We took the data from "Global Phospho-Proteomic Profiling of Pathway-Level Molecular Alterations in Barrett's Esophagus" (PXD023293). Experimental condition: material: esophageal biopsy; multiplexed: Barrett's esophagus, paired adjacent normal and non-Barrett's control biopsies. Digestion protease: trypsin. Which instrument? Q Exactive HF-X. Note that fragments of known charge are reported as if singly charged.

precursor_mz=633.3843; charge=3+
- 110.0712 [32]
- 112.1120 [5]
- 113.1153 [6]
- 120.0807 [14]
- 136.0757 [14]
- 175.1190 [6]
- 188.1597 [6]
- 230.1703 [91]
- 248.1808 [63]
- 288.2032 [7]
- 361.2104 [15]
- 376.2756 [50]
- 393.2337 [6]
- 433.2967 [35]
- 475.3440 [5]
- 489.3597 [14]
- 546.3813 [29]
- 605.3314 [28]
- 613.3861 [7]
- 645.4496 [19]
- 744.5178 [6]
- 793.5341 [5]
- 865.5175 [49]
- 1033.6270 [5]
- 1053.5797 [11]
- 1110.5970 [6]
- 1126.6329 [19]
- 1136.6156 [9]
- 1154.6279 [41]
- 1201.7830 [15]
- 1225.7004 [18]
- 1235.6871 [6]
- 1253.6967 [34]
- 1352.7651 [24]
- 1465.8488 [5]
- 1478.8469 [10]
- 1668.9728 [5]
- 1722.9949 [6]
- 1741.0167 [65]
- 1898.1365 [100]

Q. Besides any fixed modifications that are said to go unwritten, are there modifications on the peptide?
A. Yes - a TMT 6/10/11-plex tag on the N-terminus, a TMT 6/10/11-plex tag on K2 and a TMT 6/10/11-plex tag on K11.

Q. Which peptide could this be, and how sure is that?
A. {"[+229.1629]-YK[+229.1629]DMGTVVLGK[+229.1629]": "99%"}

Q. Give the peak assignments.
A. y(1) +K[+229.1629] 376.2756, y(2) +G 433.2967, y(3) +L 546.3813, y(4) +V 645.4496, y(5) +V 744.5178, y(8) +MGT 1033.6270, b(1) +[+229.1629]-Y 393.2337, b(3) +K[+229.1629]D 865.5175, b(5) +MG 1053.5797, b(6) +T 1154.6279, b(7) +V 1253.6967, b(8) +V 1352.7651, b(9) +L 1465.8488, b(6)-H2O 1136.6156, b(7)-H2O 1235.6871, a(6) 1126.6329, a(7) 1225.7004, prec 1898.1365, immonium Y 136.0757, tag ion 230.1703

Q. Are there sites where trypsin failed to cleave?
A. 1 altogether: after K2.